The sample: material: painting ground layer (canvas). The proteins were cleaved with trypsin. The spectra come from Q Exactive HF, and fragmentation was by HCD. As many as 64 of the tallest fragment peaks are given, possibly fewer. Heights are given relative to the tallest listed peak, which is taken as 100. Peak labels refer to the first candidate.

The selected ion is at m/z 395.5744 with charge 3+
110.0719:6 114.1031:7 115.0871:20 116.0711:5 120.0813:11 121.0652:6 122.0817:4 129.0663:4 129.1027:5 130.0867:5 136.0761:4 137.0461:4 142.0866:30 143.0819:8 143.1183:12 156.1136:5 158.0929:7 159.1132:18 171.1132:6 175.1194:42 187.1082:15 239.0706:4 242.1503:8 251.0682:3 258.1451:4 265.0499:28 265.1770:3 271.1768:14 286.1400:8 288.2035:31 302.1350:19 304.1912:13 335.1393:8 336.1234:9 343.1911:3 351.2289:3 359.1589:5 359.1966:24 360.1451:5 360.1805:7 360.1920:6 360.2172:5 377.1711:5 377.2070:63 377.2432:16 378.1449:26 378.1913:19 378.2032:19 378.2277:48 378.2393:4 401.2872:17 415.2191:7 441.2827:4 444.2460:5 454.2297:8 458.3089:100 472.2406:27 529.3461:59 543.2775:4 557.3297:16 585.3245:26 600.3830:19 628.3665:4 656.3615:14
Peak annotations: y1 175.1194 | y2 288.2035 | y3 401.2872 | y4 458.3089 | y5 529.3461 | y5^2+ 265.1770 | y6 600.3830 | b2 302.1350 | b3 415.2191 | b4 472.2406 | b5 585.3245 | b6 656.3615 | y1-NH3 158.0929 | y2-NH3 271.1768 | y4-NH3 441.2827 | b4-H2O 454.2297 | a1 159.1132 | a4 444.2460 | a5 557.3297 | a6 628.3665 | internal AA-CO 115.0871 | internal AG 129.0663 | internal AA 143.0819 | internal IG-CO 143.1183 | internal IG 171.1132 | internal GLA 242.1503 | internal DIG 286.1400
Peptide: K(+58.01)DIGLAAGLLR
Conf.: favoured, 75%
Close rivals: something else [outside chance, 25%]
Precursor neutral mass: 1183.701 Da